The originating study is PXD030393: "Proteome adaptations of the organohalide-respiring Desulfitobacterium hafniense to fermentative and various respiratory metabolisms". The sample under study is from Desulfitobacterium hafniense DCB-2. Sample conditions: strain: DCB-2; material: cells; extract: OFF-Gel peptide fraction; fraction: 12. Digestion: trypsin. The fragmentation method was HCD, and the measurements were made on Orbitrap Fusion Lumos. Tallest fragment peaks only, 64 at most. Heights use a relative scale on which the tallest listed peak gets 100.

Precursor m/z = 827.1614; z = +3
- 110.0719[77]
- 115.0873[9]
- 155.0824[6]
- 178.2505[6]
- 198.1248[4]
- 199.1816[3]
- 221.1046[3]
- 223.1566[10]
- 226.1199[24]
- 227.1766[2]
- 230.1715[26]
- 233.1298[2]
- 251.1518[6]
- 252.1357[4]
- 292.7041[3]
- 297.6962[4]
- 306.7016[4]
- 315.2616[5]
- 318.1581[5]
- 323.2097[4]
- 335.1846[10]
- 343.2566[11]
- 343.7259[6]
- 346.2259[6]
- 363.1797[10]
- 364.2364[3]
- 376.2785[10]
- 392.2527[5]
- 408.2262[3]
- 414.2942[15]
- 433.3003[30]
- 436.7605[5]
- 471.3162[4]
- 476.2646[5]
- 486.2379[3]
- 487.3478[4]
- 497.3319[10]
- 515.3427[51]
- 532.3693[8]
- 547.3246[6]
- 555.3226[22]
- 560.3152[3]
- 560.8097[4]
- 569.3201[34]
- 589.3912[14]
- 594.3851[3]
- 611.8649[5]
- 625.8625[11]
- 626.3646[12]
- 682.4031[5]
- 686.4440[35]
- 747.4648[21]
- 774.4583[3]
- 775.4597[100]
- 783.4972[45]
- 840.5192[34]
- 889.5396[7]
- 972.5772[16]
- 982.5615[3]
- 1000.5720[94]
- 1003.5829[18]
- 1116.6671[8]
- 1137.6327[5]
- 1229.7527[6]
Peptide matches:
#1 (+229.16)-LATPYPQHIIIYGPPGVGK(+229.16) [99%]
Error: +8.8 ppm
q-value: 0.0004
Protein: endopeptidase La (Dhaf_4930, B8G0I8)
Residues: 212-230
Taxon: Desulfitobacterium hafniense
Order not fixed by the main ion series: P4-Y5, P6-Q7
Marked peaks: 110.07 -> immonium H, 155.08 -> int GP, 198.12 -> int PQ-CO, 199.18 -> int II-CO, 223.16 -> int HI-CO, 226.12 -> int PQ, 227.18 -> int II, 230.17 -> intact tag, 251.15 -> int HI, 252.14 -> int GPP, 315.26 -> a1, 343.26 -> b1, 343.73 -> y5 2+, 363.18 -> int PQH, 364.24 -> int HII, 376.28 -> y1, 392.25 -> y6 2+, 408.23 -> int PPGVG, 414.29 -> b2, 433.30 -> y2, 476.26 -> int PQHI, 486.24 -> int PYPQ, 487.35 -> a3, 497.33 -> b3-H2O, 515.34 -> b3, 532.37 -> y3, 560.32 -> b8-H2O 2+, 560.81 -> b8-NH3 2+, 569.32 -> b8 2+, 589.39 -> y4, 594.39 -> b4-H2O, 625.86 -> b9 2+, 626.36 -> b9 2+ isotope, 682.40 -> b10 2+, 686.44 -> y5, 747.46 -> a5, 775.46 -> b5, 783.50 -> y6, 840.52 -> y7, 972.58 -> a7, 982.56 -> b7-H2O, 1000.57 -> b7, 1003.58 -> y8, 1116.67 -> y9, 1137.63 -> b8, 1229.75 -> y10